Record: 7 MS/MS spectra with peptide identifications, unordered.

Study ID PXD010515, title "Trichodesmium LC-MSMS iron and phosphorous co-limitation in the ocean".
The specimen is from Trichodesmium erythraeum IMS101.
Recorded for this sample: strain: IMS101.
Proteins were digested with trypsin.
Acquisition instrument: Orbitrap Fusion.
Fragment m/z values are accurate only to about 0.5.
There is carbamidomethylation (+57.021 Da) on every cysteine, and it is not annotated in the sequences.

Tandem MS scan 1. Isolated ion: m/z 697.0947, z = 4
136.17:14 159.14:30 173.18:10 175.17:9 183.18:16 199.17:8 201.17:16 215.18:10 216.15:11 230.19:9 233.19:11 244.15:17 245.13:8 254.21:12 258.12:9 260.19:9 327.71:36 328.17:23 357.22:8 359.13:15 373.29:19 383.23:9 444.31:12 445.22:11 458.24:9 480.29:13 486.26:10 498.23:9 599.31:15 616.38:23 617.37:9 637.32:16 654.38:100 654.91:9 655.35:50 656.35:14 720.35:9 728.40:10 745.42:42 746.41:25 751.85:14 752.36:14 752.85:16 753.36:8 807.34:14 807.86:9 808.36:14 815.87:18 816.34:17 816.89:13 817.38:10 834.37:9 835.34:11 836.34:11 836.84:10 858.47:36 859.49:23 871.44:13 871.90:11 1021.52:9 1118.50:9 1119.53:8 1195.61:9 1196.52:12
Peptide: NEDILDEHEKLSEDPYIEGWLLK (prob. 90%)
Interpreted peaks: imm Y at 136.17; imm W at 159.14; a2 at 216.15; b2 at 244.15; y2 at 260.19; b3 at 359.13; y3 at 373.29; y5-17 at 599.31; y5 at 616.38; y5+i at 617.37; y6 at 745.42; y6+i at 746.41; b14^2 at 834.37; y7 at 858.47; y7+i at 859.49; y9 at 1118.50

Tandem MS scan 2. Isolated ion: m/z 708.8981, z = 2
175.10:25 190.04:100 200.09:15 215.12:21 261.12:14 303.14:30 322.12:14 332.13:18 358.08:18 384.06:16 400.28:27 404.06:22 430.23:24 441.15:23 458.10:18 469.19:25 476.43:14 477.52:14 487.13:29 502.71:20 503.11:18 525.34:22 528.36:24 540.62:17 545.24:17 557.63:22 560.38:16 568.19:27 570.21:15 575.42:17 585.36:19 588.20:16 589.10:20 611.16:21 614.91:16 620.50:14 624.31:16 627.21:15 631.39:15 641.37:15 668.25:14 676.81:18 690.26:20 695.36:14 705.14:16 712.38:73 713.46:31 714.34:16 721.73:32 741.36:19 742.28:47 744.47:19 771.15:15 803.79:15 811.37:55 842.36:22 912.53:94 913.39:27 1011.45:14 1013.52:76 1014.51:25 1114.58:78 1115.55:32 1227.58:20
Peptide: [+42.0106]-M[+15.9949]ITTTVALQRPK (prob. 99%)
Interpreted peaks: b1 at 190.04; b2 at 303.14; y3 at 400.28; b3 at 404.06; b4-18 at 487.13; y4 at 528.36; b5-18 at 588.20; y5-17 at 624.31; y5 at 641.37; y6-17 at 695.36; y6 at 712.38; y6+i at 713.46; y7 at 811.37; y8 at 912.53; y8+i at 913.39; y9 at 1013.52; y9+i at 1014.51; y10 at 1114.58; y10+i at 1115.55; y11 at 1227.58

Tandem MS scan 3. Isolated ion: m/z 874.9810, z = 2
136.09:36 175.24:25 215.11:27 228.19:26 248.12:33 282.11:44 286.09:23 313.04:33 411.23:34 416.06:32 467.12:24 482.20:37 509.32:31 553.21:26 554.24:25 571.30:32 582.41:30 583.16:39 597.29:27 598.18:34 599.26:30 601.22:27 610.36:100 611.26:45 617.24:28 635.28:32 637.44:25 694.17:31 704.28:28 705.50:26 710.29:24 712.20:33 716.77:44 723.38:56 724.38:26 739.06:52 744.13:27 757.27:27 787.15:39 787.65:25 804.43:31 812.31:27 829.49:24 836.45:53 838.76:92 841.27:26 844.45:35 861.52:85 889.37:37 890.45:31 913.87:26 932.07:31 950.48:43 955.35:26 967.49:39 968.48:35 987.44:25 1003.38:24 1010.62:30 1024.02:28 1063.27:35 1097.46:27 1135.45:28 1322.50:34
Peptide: ISVQSNGNLLIGAAYTK (prob. 99%)
Interpreted peaks: imm Y at 136.09; y2 at 248.12; b3-18 at 282.11; y3 at 411.23; y4 at 482.20; y5 at 553.21; a6 at 601.22; y6 at 610.36; y6+i at 611.26; y7 at 723.38; y7+i at 724.38; y8 at 836.45

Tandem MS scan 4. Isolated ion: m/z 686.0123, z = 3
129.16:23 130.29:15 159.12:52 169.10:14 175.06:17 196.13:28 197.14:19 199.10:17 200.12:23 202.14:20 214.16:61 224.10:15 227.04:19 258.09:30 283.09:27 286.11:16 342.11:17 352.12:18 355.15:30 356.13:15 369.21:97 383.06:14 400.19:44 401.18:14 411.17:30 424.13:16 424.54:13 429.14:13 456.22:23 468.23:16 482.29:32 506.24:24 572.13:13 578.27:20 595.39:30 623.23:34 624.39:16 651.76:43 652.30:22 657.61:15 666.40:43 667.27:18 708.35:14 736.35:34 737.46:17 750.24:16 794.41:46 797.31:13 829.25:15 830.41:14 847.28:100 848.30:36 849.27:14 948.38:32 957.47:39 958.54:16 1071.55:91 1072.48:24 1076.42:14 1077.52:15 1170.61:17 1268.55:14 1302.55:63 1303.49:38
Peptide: QIWVNIPEKTPEDTEEK (prob. 90%)
Interpreted peaks: y1-18 at 129.16; imm W at 159.12; a2 at 214.16; b2-18 at 224.10; y2-18 at 258.09; a3 at 400.19; b3-17 at 411.17; y7^2 at 424.13; y4 at 506.24; b5-18 at 623.23; b5-18+i at 624.39; y11^2 at 651.76; y12^2 at 708.35; b6-18 at 736.35; b6-18+i at 737.46; y6 at 750.24; y7-18 at 829.25; y7 at 847.28; y7+i at 848.30; y8 at 948.38; y9 at 1076.42; y11 at 1302.55; y11+i at 1303.49

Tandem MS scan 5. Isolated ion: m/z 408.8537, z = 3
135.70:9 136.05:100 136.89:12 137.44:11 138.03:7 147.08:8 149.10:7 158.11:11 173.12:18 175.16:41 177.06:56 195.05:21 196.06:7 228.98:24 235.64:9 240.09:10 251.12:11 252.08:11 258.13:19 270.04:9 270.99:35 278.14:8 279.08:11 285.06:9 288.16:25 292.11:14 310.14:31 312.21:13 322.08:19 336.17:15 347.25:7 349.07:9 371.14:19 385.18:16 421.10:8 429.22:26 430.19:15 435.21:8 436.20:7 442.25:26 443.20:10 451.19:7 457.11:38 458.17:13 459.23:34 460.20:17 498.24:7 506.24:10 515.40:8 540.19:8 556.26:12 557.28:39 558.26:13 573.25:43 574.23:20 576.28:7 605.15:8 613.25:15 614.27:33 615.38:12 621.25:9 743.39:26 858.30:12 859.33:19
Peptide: HGDFFDAIM[+15.9949]R (prob. 99%)
Interpreted peaks: y1-17 at 158.11; y1 at 175.16; b2-18 at 177.06; b2 at 195.05; b3-18 at 292.11; b3 at 310.14; y2 at 322.08; y6^2 at 385.18; y3 at 435.21; b4 at 457.11; y4 at 506.24; y5 at 621.25

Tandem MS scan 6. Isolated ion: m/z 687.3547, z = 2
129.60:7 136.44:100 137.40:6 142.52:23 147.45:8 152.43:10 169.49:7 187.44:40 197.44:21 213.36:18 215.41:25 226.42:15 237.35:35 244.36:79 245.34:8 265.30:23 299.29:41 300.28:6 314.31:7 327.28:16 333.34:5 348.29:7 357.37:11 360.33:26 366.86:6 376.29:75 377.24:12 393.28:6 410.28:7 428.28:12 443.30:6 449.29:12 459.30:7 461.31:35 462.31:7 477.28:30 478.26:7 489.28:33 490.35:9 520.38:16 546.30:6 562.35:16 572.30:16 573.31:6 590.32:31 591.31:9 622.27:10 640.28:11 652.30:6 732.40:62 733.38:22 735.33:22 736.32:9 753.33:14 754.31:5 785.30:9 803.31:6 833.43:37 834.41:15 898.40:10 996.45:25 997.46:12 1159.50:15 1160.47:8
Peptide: LTYYTPDYIPK (prob. 99%)
Interpreted peaks: imm Y at 136.44; b2 at 215.41; y2 at 244.36; y3 at 357.37; b3-18 at 360.33; y6^2 at 366.86; y4 at 520.38; y6 at 732.40; y6+i at 733.38; y7 at 833.43; y7+i at 834.41; y8 at 996.45; y8+i at 997.46; y9 at 1159.50; y9+i at 1160.47

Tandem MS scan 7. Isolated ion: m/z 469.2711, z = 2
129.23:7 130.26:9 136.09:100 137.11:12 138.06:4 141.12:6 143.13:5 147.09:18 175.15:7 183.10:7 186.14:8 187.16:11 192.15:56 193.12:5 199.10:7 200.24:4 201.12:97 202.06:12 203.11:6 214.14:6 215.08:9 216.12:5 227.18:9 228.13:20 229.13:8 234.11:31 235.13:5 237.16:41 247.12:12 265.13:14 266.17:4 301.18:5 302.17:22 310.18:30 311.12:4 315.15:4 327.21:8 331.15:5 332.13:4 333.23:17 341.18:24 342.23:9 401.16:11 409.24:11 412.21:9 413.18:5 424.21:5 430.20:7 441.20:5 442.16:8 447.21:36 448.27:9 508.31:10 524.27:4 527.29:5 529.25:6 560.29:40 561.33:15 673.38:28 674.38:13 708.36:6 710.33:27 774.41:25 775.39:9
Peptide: YTIINVSK (prob. 99%)
Interpreted peaks: y1 at 147.09; y2 at 234.11; a2 at 237.16; b2-18 at 247.12; b2 at 265.13; y3-18 at 315.15; y3 at 333.23; y4-17 at 430.20; y4 at 447.21; y4+i at 448.27; y5 at 560.29; y5+i at 561.33; y6 at 673.38; y6+i at 674.38; y7 at 774.41; y7+i at 775.39